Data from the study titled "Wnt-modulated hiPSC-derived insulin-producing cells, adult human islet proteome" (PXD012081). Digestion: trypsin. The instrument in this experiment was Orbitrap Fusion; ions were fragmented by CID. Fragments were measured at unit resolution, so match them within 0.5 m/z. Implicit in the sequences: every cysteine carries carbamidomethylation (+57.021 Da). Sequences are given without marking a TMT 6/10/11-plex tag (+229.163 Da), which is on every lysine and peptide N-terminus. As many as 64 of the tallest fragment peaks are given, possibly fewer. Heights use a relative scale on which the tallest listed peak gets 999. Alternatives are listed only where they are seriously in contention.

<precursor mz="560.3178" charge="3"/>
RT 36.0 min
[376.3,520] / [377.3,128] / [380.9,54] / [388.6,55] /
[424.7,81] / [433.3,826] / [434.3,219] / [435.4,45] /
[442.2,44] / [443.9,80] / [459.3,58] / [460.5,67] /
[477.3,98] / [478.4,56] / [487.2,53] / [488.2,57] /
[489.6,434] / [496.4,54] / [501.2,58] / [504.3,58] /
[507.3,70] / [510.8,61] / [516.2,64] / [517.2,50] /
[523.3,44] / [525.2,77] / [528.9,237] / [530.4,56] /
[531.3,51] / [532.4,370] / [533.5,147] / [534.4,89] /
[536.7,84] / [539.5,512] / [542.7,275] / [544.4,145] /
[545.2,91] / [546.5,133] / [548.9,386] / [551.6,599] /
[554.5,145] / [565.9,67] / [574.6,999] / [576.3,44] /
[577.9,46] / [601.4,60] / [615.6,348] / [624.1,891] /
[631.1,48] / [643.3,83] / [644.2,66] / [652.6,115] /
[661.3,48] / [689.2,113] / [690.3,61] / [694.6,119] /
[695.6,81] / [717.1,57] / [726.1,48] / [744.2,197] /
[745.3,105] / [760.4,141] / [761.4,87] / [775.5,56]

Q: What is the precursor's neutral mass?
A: Computed: 1677.932 Da. Method: (m/z − 1.00728) × 3.

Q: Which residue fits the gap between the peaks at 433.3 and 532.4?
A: The residue matching the gap of 99.1 is valine (V), residue mass 99.1.

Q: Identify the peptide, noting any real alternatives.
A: TSASLASGNEVGK (prob. 99%)

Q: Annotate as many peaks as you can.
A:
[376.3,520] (y1) / [377.3,128] (y1 M+1) / [380.9,54] (unknown) / [388.6,55] (unknown) /
[424.7,81] (unknown) / [433.3,826] (y2) / [434.3,219] (y2 M+1) / [435.4,45] (unknown) /
[442.2,44] (unknown) / [443.9,80] (unknown) / [459.3,58] (unknown) / [460.5,67] (unknown) /
[477.3,98] (unknown) / [478.4,56] (unknown) / [487.2,53] (unknown) / [488.2,57] (unknown) /
[489.6,434] (unknown) / [496.4,54] (unknown) / [501.2,58] (unknown) / [504.3,58] (unknown) /
[507.3,70] (unknown) / [510.8,61] (unknown) / [516.2,64] (unknown) / [517.2,50] (unknown) /
[523.3,44] (unknown) / [525.2,77] (unknown) / [528.9,237] (unknown) / [530.4,56] (unknown) /
[531.3,51] (unknown) / [532.4,370] (y3) / [533.5,147] (y3 M+1) / [534.4,89] (unknown) /
[536.7,84] (unknown) / [539.5,512] (unknown) / [542.7,275] (unknown) / [544.4,145] (unknown) /
[545.2,91] (unknown) / [546.5,133] (unknown) / [548.9,386] (unknown) / [551.6,599] (unknown) /
[554.5,145] (parent-H2O³⁺) / [565.9,67] (unknown) / [574.6,999] (b10²⁺) / [576.3,44] (b4) /
[577.9,46] (unknown) / [601.4,60] (unknown) / [615.6,348] (unknown) / [624.1,891] (b11²⁺) /
[631.1,48] (unknown) / [643.3,83] (unknown) / [644.2,66] (unknown) / [652.6,115] (b12²⁺) /
[661.3,48] (unknown) / [689.2,113] (unknown) / [690.3,61] (unknown) / [694.6,119] (unknown) /
[695.6,81] (unknown) / [717.1,57] (unknown) / [726.1,48] (unknown) / [744.2,197] (unknown) /
[745.3,105] (unknown) / [760.4,141] (b6) / [761.4,87] (b6 M+1) / [775.5,56] (y5)

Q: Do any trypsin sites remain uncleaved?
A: None were missed.

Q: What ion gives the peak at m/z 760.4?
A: That's b6 at m/z 760.4, in other words the first 6 residues (TSASLA), charge 1+.

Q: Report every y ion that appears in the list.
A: y1, y2, y3 and y5.

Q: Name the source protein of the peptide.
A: Protogenin (PRTG, Q2VWP7), residues 994 to 1006.